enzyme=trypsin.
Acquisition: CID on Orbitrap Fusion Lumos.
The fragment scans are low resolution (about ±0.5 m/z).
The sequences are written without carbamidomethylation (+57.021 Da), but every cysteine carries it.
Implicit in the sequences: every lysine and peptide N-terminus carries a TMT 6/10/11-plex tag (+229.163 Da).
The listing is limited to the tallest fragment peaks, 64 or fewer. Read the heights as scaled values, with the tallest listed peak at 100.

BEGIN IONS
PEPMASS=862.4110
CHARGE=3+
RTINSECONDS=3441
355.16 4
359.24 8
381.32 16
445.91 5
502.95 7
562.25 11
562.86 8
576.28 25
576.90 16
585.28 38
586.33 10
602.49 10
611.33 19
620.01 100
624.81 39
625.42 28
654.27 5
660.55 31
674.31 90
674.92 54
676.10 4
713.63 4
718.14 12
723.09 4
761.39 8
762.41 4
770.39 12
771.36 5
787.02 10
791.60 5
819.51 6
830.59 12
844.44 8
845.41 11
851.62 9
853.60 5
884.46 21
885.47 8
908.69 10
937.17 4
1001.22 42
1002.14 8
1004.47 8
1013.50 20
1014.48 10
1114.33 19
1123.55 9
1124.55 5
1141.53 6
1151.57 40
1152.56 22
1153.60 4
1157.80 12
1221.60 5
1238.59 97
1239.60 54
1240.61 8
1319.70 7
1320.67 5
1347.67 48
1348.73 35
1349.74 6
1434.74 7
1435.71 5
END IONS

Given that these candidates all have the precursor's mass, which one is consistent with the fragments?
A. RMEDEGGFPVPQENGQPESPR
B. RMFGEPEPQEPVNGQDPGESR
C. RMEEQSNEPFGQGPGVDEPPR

A, peptide RMEDEGGFPVPQENGQPESPR. Count of matched b and y ions: 31 for A, 3 for B and 3 for C.

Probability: 99%
Fragment ions:
y3+	359.24
y5+	585.28
y7+	770.39
y8+	884.46
y9+	1013.50
y10+	1141.53
y11+	1238.59
y11++	620.01
y13+	1434.74
y13++	718.14
y14++	791.60
b4+	761.39
b4++	381.32
b5++	445.91
b7+	1004.47
b7++	502.95
b8+	1151.57
b8++	576.28
b9++	624.81
b10+	1347.67
b10++	674.31
b11++	723.09
b12++	787.02
b13++	851.62
b14++	908.69
b15++	937.17
b16++	1001.22
b18++	1114.33
b19++	1157.80
y10-H2O++	562.25
y11-NH3+	1221.60
y12-H2O++	660.55
a8+ or y10-H2O+	1123.55
y5+ isotope	586.33
b4+ isotope	762.41
y7+ isotope	771.36
y8+ isotope	885.47
y9+ isotope	1014.48
b8+ isotope	1152.56
y11+ isotope	1239.60
b10+ isotope	1348.73
y13+ isotope	1435.71